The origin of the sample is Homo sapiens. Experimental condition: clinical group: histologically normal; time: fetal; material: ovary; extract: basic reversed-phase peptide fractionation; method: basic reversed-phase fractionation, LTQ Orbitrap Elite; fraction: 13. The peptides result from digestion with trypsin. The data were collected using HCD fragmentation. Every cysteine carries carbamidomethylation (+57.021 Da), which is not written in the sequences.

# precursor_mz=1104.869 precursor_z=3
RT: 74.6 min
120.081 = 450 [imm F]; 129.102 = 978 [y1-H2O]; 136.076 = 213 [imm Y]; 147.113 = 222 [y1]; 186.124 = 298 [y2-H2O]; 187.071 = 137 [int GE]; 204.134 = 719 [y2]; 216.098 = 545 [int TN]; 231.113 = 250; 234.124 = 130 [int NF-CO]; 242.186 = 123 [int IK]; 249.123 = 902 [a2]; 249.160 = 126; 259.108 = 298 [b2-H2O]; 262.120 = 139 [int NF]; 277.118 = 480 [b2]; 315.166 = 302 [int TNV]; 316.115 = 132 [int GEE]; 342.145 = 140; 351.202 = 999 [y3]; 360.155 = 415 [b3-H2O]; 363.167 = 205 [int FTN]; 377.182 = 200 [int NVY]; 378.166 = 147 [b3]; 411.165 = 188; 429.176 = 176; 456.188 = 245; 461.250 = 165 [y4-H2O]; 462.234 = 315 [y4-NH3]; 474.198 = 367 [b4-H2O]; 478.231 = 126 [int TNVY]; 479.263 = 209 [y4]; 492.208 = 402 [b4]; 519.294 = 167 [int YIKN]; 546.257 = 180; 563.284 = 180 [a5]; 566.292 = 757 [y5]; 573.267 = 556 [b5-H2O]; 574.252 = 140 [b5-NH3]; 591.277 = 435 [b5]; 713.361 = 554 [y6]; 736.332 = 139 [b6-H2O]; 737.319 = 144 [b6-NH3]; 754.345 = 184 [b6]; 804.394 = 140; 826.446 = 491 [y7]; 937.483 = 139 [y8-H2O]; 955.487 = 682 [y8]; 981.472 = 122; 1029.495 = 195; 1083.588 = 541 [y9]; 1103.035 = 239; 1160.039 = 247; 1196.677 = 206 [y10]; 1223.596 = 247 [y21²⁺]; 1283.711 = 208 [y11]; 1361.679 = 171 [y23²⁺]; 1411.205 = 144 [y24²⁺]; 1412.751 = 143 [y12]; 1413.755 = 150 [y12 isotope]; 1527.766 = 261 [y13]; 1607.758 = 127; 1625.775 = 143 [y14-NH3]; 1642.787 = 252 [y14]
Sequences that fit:
  EFTNVYIKNFGEEVDDESLKELFSQFGK: 99%
Modified residues: none
Monoisotopic mass: 3311.5874 Da
Backbone bonds with an ion: 20 of 27
Order not shown by the fragments: E1-F2, K8-V14